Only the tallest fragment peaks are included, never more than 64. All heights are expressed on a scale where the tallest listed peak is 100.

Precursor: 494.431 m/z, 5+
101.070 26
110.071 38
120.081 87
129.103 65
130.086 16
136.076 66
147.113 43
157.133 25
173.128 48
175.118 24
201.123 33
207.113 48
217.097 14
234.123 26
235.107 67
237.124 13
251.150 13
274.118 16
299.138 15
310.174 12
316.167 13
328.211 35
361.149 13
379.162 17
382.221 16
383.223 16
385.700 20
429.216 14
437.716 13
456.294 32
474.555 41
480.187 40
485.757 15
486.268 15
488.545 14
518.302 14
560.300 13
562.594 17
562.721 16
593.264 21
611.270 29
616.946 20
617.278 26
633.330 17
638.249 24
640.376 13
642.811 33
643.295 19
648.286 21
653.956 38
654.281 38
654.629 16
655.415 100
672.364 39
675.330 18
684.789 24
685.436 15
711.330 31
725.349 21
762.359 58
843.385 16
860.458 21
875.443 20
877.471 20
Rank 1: GSFSIQYTYHVDANDHDQSRK (prob. 99%)
Chemical formula: C106H154N32O37 | Theoretical neutral mass: 2467.1153 Da | Bonds covered: 10 of 20 | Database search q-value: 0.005 | Protein: Semenogelin-1 (SEMG1, P04279) | Location: 61-81 | Observed mass: 2467.119 Da
Fragment matches:
120.081	immonium F
136.076	immonium Y
129.103	y1-H2O
147.113	y1
474.555	y12+++
110.071	immonium H
642.811	y11++
711.330	y12++
617.278	y15+++ isotope
101.070	immonium Q
593.264	y10++
385.700	y6++
616.946	y15+++
633.330	y5
379.162	b4
562.594	y14+++
130.086	y1-NH3
274.118	b3-H2O
843.385	y14++
518.302	y4
361.149	b4-H2O

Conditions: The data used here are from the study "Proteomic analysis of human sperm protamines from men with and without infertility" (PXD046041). The analysed material came from Homo sapiens. Recorded for this sample: material: sperm; extract: acid-extracted protamines, gel bands of protamine 1 and 2. The enzyme used for digestion was trypsin. What were the spectra measured on? Orbitrap Fusion Lumos.